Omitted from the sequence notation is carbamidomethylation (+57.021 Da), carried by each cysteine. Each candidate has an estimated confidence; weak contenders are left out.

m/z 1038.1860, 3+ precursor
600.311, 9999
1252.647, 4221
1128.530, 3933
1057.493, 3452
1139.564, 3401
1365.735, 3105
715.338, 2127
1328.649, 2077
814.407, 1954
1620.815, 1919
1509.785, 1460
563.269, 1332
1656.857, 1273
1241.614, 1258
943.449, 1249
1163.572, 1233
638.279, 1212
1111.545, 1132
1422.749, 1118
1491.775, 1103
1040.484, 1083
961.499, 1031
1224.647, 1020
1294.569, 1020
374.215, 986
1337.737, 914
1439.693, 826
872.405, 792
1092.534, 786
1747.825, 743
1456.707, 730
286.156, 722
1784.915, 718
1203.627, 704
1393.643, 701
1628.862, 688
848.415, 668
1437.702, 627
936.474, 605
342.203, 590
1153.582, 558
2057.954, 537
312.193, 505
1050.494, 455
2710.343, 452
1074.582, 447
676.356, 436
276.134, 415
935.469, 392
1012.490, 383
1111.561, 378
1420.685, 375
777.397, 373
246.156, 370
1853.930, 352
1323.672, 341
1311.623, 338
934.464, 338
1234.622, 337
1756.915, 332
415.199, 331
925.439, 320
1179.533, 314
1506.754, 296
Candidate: VWEWDRPAVIIGSFQSLANEVDPEGAAR [99%]
Error: -1.7 ppm
Matched intensity: 71%
Cleavages seen: 19 of 27
Observed mass: 3111.536 Da
Residues whose order the peaks leave open: V1-W2, W4-R6, P7-V9, P23-E24, G25-A26, A27-R28
Assigned peaks:
600.311, 9999 "y6"
1252.647, 4221 "b10"
1128.530, 3933 "y11"
1057.493, 3452 "y10"
1139.564, 3401 "b9"
1365.735, 3105 "b11"
715.338, 2127 "y7"
1328.649, 2077 "y13"
814.407, 1954 "y8"
1620.815, 1919 "?"
1509.785, 1460 "b13"
563.269, 1332 "?"
1656.857, 1273 "b14"
1241.614, 1258 "y12"
943.449, 1249 "y9"
1163.572, 1233 "?"
638.279, 1212 "?"
1111.545, 1132 "?"
1422.749, 1118 "b12"
1491.775, 1103 "b13-H2O"
1040.484, 1083 "?"
961.499, 1031 "?"
1224.647, 1020 "a10"
1294.569, 1020 "?"
374.215, 986 "y4"
1337.737, 914 "a11"
1439.693, 826 "?"
872.405, 792 "b6"
1092.534, 786 "?"
1747.825, 743 "y17"
1456.707, 730 "y14"
286.156, 722 "b2"
1784.915, 718 "b15"
1203.627, 704 "?"
1393.643, 701 "?"
1628.862, 688 "a14"
848.415, 668 "?"
1437.702, 627 "?"
936.474, 605 "b16 2+"
342.203, 590 "?"
1153.582, 558 "?"
2057.954, 537 "?"
312.193, 505 "?"
1050.494, 455 "?"
2710.343, 452 "?"
1074.582, 447 "?"
676.356, 436 "?"
276.134, 415 "int(FQ)"
935.469, 392 "?"
1012.490, 383 "?"
1111.561, 378 "?"
1420.685, 375 "?"
777.397, 373 "?"
246.156, 370 "y2"
1853.930, 352 "b16-H2O"
1323.672, 341 "?"
1311.623, 338 "y13-NH3"
934.464, 338 "?"
1234.622, 337 "?"
1756.915, 332 "a15"
415.199, 331 "b3"
925.439, 320 "y9-H2O"
1179.533, 314 "?"
1506.754, 296 "?"

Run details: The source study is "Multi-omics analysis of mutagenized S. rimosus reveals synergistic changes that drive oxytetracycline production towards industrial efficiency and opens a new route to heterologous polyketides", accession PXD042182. The sample was sourced from Streptomyces rimosus subsp. rimosus. Experimental condition: material: cells. Digestion of the proteins employed trypsin. Analysis was carried out on Q Exactive HF. Peaks come from MaxQuant's processed lists, in which most multiply charged fragments are given as 1+.